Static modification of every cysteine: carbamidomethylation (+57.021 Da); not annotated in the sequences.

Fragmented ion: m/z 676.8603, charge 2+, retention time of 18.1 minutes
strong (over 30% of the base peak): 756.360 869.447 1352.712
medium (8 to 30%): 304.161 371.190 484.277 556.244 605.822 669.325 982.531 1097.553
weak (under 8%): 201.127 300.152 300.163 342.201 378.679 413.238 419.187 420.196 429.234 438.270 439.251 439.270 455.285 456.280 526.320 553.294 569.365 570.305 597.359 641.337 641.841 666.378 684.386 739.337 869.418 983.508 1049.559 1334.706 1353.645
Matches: {"AALDLLSLHDER": "99%"}
Formula: C58H97N17O20
Calculated mass: 1351.7096 Da
Bonds covered: 10 of 11
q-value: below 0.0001
Precursor neutral mass: 1351.706 Da
Order not fixed by the main ion series: E11-R12
Fragment annotation:
mz,ion
300.15,int(ALD)
304.16,y2+
342.20,int(LDL)
371.19,b4+
378.68,y6++
413.24,int(ALDL)
419.19,y3+
429.23,int(DLLS)
455.29,int(LDLL)
456.28,a5+
484.28,b5+
556.24,y4+
569.37,a6+
597.36,b6+
605.82,y10++
641.34,y11++
666.38,b7-H2O+
669.33,y5+
684.39,b7+
739.34,y6-NH3+
756.36,y6+
869.45,y7+
982.53,y8+
1049.56,b10+
1097.55,y9+
1352.71,precursor+

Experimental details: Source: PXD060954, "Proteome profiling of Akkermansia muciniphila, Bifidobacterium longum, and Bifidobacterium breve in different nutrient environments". Sampled organism(s): Akkermansia muciniphila ATCC BAA-835. Sample details: strain: ATCC BAA-835; treatment: monoculture; medium: BHI base medium; material: cell pellet; time: 24 h. Protein cleavage by trypsin. MS used: timsTOF Pro.